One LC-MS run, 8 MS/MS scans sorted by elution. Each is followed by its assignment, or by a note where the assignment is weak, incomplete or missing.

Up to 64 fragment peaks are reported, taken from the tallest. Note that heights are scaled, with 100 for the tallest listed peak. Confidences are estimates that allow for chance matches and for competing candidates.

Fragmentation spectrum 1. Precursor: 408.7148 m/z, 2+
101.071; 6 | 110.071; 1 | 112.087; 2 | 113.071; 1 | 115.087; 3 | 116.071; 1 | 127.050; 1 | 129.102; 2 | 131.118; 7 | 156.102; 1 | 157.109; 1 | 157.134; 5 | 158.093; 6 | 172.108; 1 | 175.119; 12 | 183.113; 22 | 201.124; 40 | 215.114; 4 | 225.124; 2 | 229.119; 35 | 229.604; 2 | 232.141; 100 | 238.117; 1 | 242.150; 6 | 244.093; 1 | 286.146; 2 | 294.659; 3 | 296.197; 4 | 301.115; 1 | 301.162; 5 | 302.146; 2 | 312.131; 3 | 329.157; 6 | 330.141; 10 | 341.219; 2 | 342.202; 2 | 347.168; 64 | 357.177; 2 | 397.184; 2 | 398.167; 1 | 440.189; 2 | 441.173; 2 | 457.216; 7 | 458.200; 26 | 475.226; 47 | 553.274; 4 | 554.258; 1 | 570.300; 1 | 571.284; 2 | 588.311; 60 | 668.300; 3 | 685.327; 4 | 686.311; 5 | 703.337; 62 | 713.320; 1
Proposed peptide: LDLQN(+0.98)GR (firm)
Matched intensity: 87%
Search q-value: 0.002
Peak labels:
101.071; 6 immonium Q | 110.071; 1 unknown | 112.087; 2 immonium R-17 | 113.071; 1 unknown | 115.087; 3 unknown | 116.071; 1 unknown | 127.050; 1 unknown | 129.102; 2 unknown | 131.118; 7 unknown | 156.102; 1 unknown | 157.109; 1 y1-18 | 157.134; 5 unknown | 158.093; 6 y1-17 | 172.108; 1 unknown | 175.119; 12 y1 | 183.113; 22 unknown | 201.124; 40 a2 | 215.114; 4 y2-17 | 225.124; 2 unknown | 229.119; 35 b2 | 229.604; 2 y4-17^2+ | 232.141; 100 y2 | 238.117; 1 y4^2+ | 242.150; 6 internal LQ | 244.093; 1 internal QN(+0.98) | 286.146; 2 y5-17^2+ | 294.659; 3 y5^2+ | 296.197; 4 unknown | 301.115; 1 internal QN(+0.98)G | 301.162; 5 unknown | 302.146; 2 unknown | 312.131; 3 unknown | 329.157; 6 y3-18 | 330.141; 10 y3-17 | 341.219; 2 unknown | 342.202; 2 b3 | 347.168; 64 y3 | 357.177; 2 internal DLQ | 397.184; 2 unknown | 398.167; 1 unknown | 440.189; 2 unknown | 441.173; 2 unknown | 457.216; 7 y4-18 | 458.200; 26 y4-17 | 475.226; 47 y4 | 553.274; 4 unknown | 554.258; 1 unknown | 570.300; 1 unknown | 571.284; 2 y5-17 | 588.311; 60 y5 | 668.300; 3 unknown | 685.327; 4 y6-18 | 686.311; 5 y6-17 | 703.337; 62 y6 | 713.320; 1 unknown

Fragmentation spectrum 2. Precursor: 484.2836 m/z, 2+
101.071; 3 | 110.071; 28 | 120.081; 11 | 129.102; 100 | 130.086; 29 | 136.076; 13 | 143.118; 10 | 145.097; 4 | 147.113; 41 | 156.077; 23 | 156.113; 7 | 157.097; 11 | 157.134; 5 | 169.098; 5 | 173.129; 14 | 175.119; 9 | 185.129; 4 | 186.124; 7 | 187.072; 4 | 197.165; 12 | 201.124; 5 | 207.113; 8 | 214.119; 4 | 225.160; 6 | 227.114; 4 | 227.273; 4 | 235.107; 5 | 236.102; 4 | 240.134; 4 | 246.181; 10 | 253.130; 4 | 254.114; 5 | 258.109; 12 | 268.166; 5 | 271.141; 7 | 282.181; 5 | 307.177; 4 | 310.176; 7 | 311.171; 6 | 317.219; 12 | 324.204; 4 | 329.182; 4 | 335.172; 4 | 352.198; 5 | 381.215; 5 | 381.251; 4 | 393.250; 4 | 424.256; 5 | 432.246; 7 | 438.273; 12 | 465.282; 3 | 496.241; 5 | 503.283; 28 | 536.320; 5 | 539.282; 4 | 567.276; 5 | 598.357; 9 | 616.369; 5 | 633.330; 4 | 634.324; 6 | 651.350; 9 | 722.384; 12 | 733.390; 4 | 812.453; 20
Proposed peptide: unassigned

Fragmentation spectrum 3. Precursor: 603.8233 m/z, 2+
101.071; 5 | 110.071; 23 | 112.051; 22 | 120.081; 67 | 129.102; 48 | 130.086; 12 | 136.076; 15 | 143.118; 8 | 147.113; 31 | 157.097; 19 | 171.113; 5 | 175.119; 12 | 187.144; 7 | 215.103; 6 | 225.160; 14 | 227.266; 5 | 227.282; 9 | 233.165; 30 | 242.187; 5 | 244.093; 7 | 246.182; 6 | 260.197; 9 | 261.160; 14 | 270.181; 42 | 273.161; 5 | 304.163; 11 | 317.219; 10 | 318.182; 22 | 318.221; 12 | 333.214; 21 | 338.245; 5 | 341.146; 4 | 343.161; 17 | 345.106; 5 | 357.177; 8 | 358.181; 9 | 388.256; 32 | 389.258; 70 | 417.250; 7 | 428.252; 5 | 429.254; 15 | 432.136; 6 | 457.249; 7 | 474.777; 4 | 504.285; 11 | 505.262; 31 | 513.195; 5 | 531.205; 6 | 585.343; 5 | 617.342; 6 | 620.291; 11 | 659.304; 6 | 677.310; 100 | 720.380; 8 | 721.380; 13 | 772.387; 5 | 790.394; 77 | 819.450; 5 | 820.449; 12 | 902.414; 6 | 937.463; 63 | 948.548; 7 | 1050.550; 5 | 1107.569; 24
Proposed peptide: VGLFLGDGDSVK (firm)
Matched intensity: 68%
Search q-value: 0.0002
Peak labels:
101.071; 5 unknown | 110.071; 23 unknown | 112.051; 22 unknown | 120.081; 67 immonium F | 129.102; 48 a2 | 130.086; 12 y1-17 | 136.076; 15 unknown | 143.118; 8 internal GL-28 | 147.113; 31 y1 | 157.097; 19 b2 | 171.113; 5 internal GL | 175.119; 12 unknown | 187.144; 7 unknown | 215.103; 6 unknown | 225.160; 14 unknown | 227.266; 5 unknown | 227.282; 9 unknown | 233.165; 30 internal LF-28 | 242.187; 5 a3 | 244.093; 7 unknown | 246.182; 6 y2 | 260.197; 9 unknown | 261.160; 14 internal LF | 270.181; 42 b3 | 273.161; 5 unknown | 304.163; 11 unknown | 317.219; 10 unknown | 318.182; 22 internal GLF | 318.221; 12 unknown | 333.214; 21 y3 | 338.245; 5 unknown | 341.146; 4 unknown | 343.161; 17 internal LGDG | 345.106; 5 internal GDGD | 357.177; 8 unknown | 358.181; 9 unknown | 388.256; 32 unknown | 389.258; 70 a4 | 417.250; 7 b4 | 428.252; 5 unknown | 429.254; 15 unknown | 432.136; 6 unknown | 457.249; 7 unknown | 474.777; 4 unknown | 504.285; 11 unknown | 505.262; 31 y5 | 513.195; 5 unknown | 531.205; 6 unknown | 585.343; 5 unknown | 617.342; 6 unknown | 620.291; 11 y6 | 659.304; 6 y7-18 | 677.310; 100 y7 | 720.380; 8 unknown | 721.380; 13 unknown | 772.387; 5 y8-18 | 790.394; 77 y8 | 819.450; 5 unknown | 820.449; 12 unknown | 902.414; 6 unknown | 937.463; 63 y9 | 948.548; 7 unknown | 1050.550; 5 y10 | 1107.569; 24 y11

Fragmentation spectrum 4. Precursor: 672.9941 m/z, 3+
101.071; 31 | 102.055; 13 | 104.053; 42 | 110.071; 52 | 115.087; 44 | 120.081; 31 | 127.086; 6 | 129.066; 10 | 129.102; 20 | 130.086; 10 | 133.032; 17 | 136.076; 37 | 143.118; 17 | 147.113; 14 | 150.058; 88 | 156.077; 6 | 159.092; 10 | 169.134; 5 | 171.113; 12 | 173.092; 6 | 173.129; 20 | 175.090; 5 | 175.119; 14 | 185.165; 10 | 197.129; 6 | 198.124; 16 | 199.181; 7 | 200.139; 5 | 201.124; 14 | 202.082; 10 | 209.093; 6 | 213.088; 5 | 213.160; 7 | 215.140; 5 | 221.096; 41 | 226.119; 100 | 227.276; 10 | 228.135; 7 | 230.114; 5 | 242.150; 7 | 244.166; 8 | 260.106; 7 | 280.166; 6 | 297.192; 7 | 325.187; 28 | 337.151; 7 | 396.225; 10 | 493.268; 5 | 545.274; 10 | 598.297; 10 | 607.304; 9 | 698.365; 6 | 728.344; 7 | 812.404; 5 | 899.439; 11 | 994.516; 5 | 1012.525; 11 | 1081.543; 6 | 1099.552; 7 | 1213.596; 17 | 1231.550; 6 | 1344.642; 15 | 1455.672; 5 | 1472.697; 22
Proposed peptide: AGLGYVHNSLSNMQPQVAM (firm)
Matched intensity: 70%
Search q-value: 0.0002
Peak labels:
101.071; 31 a2 | 102.055; 13 unknown | 104.053; 42 immonium M | 110.071; 52 immonium H | 115.087; 44 unknown | 120.081; 31 unknown | 127.086; 6 unknown | 129.066; 10 b2 | 129.102; 20 unknown | 130.086; 10 unknown | 133.032; 17 unknown | 136.076; 37 immonium Y | 143.118; 17 internal GL-28 | 147.113; 14 unknown | 150.058; 88 y1 | 156.077; 6 unknown | 159.092; 10 unknown | 169.134; 5 unknown | 171.113; 12 internal GL | 173.092; 6 unknown | 173.129; 20 internal SL-28 | 175.090; 5 unknown | 175.119; 14 unknown | 185.165; 10 unknown | 197.129; 6 unknown | 198.124; 16 internal QP-28 | 199.181; 7 unknown | 200.139; 5 internal QV-28 | 201.124; 14 internal SL | 202.082; 10 internal NS | 209.093; 6 unknown | 213.088; 5 unknown | 213.160; 7 unknown | 215.140; 5 unknown | 221.096; 41 y2 | 226.119; 100 internal QP | 227.276; 10 unknown | 228.135; 7 internal QV | 230.114; 5 unknown | 242.150; 7 b3 | 244.166; 8 unknown | 260.106; 7 internal MQ | 280.166; 6 unknown | 297.192; 7 unknown | 325.187; 28 internal PQV | 337.151; 7 unknown | 396.225; 10 internal PQVA | 493.268; 5 unknown | 545.274; 10 y5 | 598.297; 10 b12-18^2+ | 607.304; 9 b12^2+ | 698.365; 6 b7 | 728.344; 7 b14-17^2+ | 812.404; 5 b8 | 899.439; 11 b9 | 994.516; 5 b10-18 | 1012.525; 11 b10 | 1081.543; 6 b11-18 | 1099.552; 7 b11 | 1213.596; 17 b12 | 1231.550; 6 unknown | 1344.642; 15 b13 | 1455.672; 5 b14-17 | 1472.697; 22 b14

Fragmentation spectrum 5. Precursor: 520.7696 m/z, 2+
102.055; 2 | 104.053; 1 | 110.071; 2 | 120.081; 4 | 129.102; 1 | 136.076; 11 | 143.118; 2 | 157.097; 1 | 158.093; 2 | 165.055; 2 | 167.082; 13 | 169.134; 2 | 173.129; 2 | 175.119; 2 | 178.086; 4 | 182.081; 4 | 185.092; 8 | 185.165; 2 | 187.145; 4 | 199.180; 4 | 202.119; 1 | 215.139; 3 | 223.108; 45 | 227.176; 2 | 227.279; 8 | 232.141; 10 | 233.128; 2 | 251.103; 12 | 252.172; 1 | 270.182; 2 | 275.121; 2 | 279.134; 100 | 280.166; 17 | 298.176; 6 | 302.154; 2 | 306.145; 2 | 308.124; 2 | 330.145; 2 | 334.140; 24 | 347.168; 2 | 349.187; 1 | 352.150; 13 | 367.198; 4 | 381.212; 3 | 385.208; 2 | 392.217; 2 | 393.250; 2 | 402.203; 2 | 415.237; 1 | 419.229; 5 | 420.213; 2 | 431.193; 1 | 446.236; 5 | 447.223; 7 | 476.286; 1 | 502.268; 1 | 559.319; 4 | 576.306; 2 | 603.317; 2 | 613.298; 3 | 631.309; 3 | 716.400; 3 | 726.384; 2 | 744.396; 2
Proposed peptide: SYTLPSLPY (firm)
Matched intensity: 72%
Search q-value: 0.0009
Peak labels:
102.055; 2 unknown | 104.053; 1 unknown | 110.071; 2 unknown | 120.081; 4 unknown | 129.102; 1 unknown | 136.076; 11 immonium Y | 143.118; 2 unknown | 157.097; 1 internal PS-28 | 158.093; 2 unknown | 165.055; 2 unknown | 167.082; 13 internal PS-18 | 169.134; 2 unknown | 173.129; 2 unknown | 175.119; 2 unknown | 178.086; 4 unknown | 182.081; 4 y1 | 185.092; 8 internal PS | 185.165; 2 unknown | 187.145; 4 internal TL-28 | 199.180; 4 unknown | 202.119; 1 unknown | 215.139; 3 internal TL | 223.108; 45 a2 | 227.176; 2 unknown | 227.279; 8 unknown | 232.141; 10 unknown | 233.128; 2 unknown | 251.103; 12 b2 | 252.172; 1 unknown | 270.182; 2 unknown | 275.121; 2 unknown | 279.134; 100 y2 | 280.166; 17 internal LPS-18 | 298.176; 6 internal LPS | 302.154; 2 unknown | 306.145; 2 unknown | 308.124; 2 unknown | 330.145; 2 unknown | 334.140; 24 b3-18 | 347.168; 2 unknown | 349.187; 1 unknown | 352.150; 13 b3 | 367.198; 4 unknown | 381.212; 3 unknown | 385.208; 2 unknown | 392.217; 2 y3 | 393.250; 2 unknown | 402.203; 2 unknown | 415.237; 1 unknown | 419.229; 5 unknown | 420.213; 2 unknown | 431.193; 1 unknown | 446.236; 5 unknown | 447.223; 7 b4-18 | 476.286; 1 unknown | 502.268; 1 unknown | 559.319; 4 unknown | 576.306; 2 y5 | 603.317; 2 unknown | 613.298; 3 unknown | 631.309; 3 b6-18 | 716.400; 3 unknown | 726.384; 2 unknown | 744.396; 2 b7-18

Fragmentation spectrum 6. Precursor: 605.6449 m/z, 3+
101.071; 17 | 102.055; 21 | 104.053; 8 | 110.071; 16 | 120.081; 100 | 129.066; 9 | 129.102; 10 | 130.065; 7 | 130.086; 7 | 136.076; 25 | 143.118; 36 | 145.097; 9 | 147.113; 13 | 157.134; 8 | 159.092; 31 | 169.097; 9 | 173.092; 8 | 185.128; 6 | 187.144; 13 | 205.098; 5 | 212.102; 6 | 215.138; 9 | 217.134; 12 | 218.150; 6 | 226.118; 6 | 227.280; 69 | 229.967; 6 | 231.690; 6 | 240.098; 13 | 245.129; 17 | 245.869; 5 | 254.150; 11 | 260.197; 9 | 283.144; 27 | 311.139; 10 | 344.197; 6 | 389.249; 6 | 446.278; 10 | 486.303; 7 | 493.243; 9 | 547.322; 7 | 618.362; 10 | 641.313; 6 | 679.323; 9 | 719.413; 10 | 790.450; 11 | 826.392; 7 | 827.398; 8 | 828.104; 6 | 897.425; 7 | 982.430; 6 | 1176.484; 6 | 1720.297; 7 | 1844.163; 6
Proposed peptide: FYNPFVEQATATWLK (firm)
Matched intensity: 46%
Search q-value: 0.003
Peak labels:
101.071; 17 immonium Q | 102.055; 21 immonium E | 104.053; 8 unknown | 110.071; 16 unknown | 120.081; 100 immonium F | 129.066; 9 unknown | 129.102; 10 y1-18 | 130.065; 7 unknown | 130.086; 7 y1-17 | 136.076; 25 immonium Y | 143.118; 36 unknown | 145.097; 9 unknown | 147.113; 13 y1 | 157.134; 8 unknown | 159.092; 31 immonium W | 169.097; 9 unknown | 173.092; 8 unknown | 185.128; 6 unknown | 187.144; 13 unknown | 205.098; 5 unknown | 212.102; 6 unknown | 215.138; 9 unknown | 217.134; 12 unknown | 218.150; 6 unknown | 226.118; 6 unknown | 227.280; 69 unknown | 229.967; 6 unknown | 231.690; 6 unknown | 240.098; 13 unknown | 245.129; 17 unknown | 245.869; 5 unknown | 254.150; 11 unknown | 260.197; 9 y2 | 283.144; 27 a2 | 311.139; 10 b2 | 344.197; 6 internal PFV | 389.249; 6 unknown | 446.278; 10 y3 | 486.303; 7 unknown | 493.243; 9 unknown | 547.322; 7 y4 | 618.362; 10 y5 | 641.313; 6 unknown | 679.323; 9 unknown | 719.413; 10 y6 | 790.450; 11 y7 | 826.392; 7 unknown | 827.398; 8 unknown | 828.104; 6 unknown | 897.425; 7 b7 | 982.430; 6 unknown | 1176.484; 6 unknown | 1720.297; 7 unknown | 1844.163; 6 unknown

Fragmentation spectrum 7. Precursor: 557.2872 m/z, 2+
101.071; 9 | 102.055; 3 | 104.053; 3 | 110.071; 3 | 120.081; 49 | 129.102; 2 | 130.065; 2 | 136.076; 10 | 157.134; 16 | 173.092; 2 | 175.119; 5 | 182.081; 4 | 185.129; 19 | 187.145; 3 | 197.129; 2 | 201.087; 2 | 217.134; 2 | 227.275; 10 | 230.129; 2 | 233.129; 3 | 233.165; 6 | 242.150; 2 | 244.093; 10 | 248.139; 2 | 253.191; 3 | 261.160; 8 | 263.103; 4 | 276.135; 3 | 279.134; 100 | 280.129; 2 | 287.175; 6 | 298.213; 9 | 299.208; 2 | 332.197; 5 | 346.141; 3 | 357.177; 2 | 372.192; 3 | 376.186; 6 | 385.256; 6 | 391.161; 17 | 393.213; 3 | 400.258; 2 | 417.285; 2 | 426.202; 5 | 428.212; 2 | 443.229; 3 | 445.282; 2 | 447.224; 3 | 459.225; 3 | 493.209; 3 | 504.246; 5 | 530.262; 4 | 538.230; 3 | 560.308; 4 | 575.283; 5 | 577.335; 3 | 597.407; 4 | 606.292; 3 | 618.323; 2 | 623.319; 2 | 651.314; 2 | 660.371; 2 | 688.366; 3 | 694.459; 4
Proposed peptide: LALFDQFPY (firm)
Matched intensity: 72%
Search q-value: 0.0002
Peak labels:
101.071; 9 immonium Q | 102.055; 3 unknown | 104.053; 3 unknown | 110.071; 3 unknown | 120.081; 49 immonium F | 129.102; 2 unknown | 130.065; 2 unknown | 136.076; 10 immonium Y | 157.134; 16 a2 | 173.092; 2 unknown | 175.119; 5 unknown | 182.081; 4 y1 | 185.129; 19 b2 | 187.145; 3 unknown | 197.129; 2 unknown | 201.087; 2 unknown | 217.134; 2 unknown | 227.275; 10 unknown | 230.129; 2 unknown | 233.129; 3 unknown | 233.165; 6 internal LF-28 | 242.150; 2 unknown | 244.093; 10 internal DQ | 248.139; 2 internal QF-28 | 253.191; 3 unknown | 261.160; 8 internal LF | 263.103; 4 internal FD | 276.135; 3 internal QF | 279.134; 100 y2 | 280.129; 2 unknown | 287.175; 6 unknown | 298.213; 9 b3 | 299.208; 2 unknown | 332.197; 5 internal ALF | 346.141; 3 unknown | 357.177; 2 unknown | 372.192; 3 unknown | 376.186; 6 internal LFD | 385.256; 6 unknown | 391.161; 17 internal FDQ | 393.213; 3 unknown | 400.258; 2 unknown | 417.285; 2 a4 | 426.202; 5 y3 | 428.212; 2 unknown | 443.229; 3 unknown | 445.282; 2 b4 | 447.224; 3 internal ALFD | 459.225; 3 unknown | 493.209; 3 unknown | 504.246; 5 internal LFDQ | 530.262; 4 unknown | 538.230; 3 internal FDQF | 560.308; 4 b5 | 575.283; 5 unknown | 577.335; 3 unknown | 597.407; 4 unknown | 606.292; 3 unknown | 618.323; 2 unknown | 623.319; 2 unknown | 651.314; 2 unknown | 660.371; 2 a6 | 688.366; 3 b6 | 694.459; 4 unknown

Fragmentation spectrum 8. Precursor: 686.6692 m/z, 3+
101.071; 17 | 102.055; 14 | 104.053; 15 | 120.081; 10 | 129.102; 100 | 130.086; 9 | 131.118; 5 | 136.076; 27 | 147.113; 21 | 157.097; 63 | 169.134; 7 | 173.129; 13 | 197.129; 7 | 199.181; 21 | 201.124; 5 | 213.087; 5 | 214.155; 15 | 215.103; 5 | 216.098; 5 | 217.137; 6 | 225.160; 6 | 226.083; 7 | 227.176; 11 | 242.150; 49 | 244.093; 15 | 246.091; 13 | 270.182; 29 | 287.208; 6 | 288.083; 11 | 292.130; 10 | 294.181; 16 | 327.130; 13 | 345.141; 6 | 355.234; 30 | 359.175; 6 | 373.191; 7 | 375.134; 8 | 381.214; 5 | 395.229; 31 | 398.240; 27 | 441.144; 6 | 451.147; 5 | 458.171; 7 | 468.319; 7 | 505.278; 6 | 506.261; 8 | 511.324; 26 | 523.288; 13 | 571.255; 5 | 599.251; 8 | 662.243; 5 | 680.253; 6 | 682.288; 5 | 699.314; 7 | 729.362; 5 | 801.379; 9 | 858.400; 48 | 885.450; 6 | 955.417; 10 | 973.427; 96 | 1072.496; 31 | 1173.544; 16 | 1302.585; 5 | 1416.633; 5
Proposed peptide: (+43.01)-LIQLMNETVDGDYQTFK (good)
Matched intensity: 87%
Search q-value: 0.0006
Peak labels:
101.071; 17 immonium Q | 102.055; 14 immonium E | 104.053; 15 immonium M | 120.081; 10 immonium F | 129.102; 100 a1 | 130.086; 9 y1-17 | 131.118; 5 unknown | 136.076; 27 immonium Y | 147.113; 21 y1 | 157.097; 63 b1 | 169.134; 7 unknown | 173.129; 13 internal TV-28 | 197.129; 7 unknown | 199.181; 21 unknown | 201.124; 5 internal TV | 213.087; 5 unknown | 214.155; 15 internal IQ-28 | 215.103; 5 internal VD | 216.098; 5 internal NE-28 | 217.137; 6 unknown | 225.160; 6 unknown | 226.083; 7 internal NE-18 | 227.176; 11 unknown | 242.150; 49 internal IQ | 244.093; 15 internal NE | 246.091; 13 internal MN | 270.182; 29 b2 | 287.208; 6 unknown | 288.083; 11 internal DGD | 292.130; 10 internal YQ | 294.181; 16 y2 | 327.130; 13 internal NET-18 | 345.141; 6 internal NET | 355.234; 30 internal IQL | 359.175; 6 internal LMN | 373.191; 7 internal QLM | 375.134; 8 internal MNE | 381.214; 5 b3-17 | 395.229; 31 y3 | 398.240; 27 b3 | 441.144; 6 unknown | 451.147; 5 internal DGDY | 458.171; 7 unknown | 468.319; 7 unknown | 505.278; 6 y4-18 | 506.261; 8 y4-17 | 511.324; 26 b4 | 523.288; 13 y4 | 571.255; 5 unknown | 599.251; 8 unknown | 662.243; 5 unknown | 680.253; 6 unknown | 682.288; 5 unknown | 699.314; 7 unknown | 729.362; 5 unknown | 801.379; 9 y6 | 858.400; 48 y7 | 885.450; 6 b7 | 955.417; 10 y8-18 | 973.427; 96 y8 | 1072.496; 31 y9 | 1173.544; 16 y10 | 1302.585; 5 y11 | 1416.633; 5 y12

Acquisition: Digestion enzyme: trypsin. Peptide fragmentation: HCD.